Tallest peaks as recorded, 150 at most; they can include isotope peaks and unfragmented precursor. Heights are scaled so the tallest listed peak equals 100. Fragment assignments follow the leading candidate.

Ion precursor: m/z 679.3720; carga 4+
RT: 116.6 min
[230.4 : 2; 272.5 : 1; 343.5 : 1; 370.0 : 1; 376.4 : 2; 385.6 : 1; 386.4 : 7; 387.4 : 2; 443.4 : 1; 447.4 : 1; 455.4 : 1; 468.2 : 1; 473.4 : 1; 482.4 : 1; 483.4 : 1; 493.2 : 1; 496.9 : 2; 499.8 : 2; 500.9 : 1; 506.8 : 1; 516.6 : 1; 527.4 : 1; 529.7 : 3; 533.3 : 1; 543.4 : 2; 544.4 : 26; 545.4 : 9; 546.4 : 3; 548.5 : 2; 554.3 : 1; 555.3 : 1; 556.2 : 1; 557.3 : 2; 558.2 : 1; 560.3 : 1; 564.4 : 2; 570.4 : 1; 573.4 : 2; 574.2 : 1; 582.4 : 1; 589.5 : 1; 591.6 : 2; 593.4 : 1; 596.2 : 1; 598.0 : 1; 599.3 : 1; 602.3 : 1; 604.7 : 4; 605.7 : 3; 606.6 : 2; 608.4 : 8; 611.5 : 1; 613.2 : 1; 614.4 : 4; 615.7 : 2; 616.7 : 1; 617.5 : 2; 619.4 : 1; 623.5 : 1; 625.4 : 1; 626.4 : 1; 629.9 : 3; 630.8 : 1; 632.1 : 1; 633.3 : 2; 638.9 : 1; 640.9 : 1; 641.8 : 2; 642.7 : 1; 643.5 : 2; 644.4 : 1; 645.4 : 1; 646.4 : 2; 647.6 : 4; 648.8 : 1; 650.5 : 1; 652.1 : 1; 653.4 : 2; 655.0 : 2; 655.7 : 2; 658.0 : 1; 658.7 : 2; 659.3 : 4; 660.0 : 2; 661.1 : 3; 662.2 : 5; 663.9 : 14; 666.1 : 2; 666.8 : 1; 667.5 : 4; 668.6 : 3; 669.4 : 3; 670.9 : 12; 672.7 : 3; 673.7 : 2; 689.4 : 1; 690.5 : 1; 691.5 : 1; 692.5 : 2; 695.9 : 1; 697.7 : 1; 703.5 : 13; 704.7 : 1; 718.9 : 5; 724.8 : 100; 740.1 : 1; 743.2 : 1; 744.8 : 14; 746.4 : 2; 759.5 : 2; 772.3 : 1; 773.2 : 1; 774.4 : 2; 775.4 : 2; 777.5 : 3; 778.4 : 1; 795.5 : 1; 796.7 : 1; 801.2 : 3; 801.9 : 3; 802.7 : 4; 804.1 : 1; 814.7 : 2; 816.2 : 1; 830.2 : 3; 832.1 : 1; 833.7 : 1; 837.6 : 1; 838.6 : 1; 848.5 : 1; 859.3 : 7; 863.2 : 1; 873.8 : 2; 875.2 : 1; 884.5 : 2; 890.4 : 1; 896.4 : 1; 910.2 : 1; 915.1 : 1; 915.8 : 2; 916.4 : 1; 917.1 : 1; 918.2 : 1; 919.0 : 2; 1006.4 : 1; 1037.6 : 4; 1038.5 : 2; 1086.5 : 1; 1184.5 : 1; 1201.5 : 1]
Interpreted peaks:
y10++: 744.8
y12++: 859.3
y13++: 915.8
y15++: 1037.6
y16+++: 724.8
b2+: 544.4
b6++: 499.8
b8++: 614.4
b2+ M+1: 545.4
Candidate sequences:
1. WK(tmt)PPM(ox)IDNPNYQGIWK(tmt)PR (strong)
Mods: a TMT 6/10/11-plex tag on K2, oxidation on M5 and a TMT 6/10/11-plex tag on K16
Formula: C121[13C]8H194N30[15N]2O30S
Calculated monoisotopic mass: 2713.4568 Da
Precursor error: +0.8 ppm
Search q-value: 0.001
Observed mass: 2713.459 Da
Order not shown by the fragments: W1-K2, P4-M5, D7-N8, P9-R18

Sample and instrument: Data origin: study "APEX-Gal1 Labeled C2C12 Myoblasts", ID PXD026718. Biological source: Mus musculus. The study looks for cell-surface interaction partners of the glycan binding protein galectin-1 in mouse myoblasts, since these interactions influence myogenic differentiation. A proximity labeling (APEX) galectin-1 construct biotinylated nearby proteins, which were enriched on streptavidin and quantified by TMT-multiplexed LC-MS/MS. Sample details: strain: C2C12; material: myoblast cells; treatment: APEX-galectin-1 proximity labeling; extract: streptavidin enrichment of biotinylated proteins. The sample was digested using trypsin. Instrument = Orbitrap Fusion; fragmentation = CID. The fragment scans are low resolution (about ±0.5 m/z).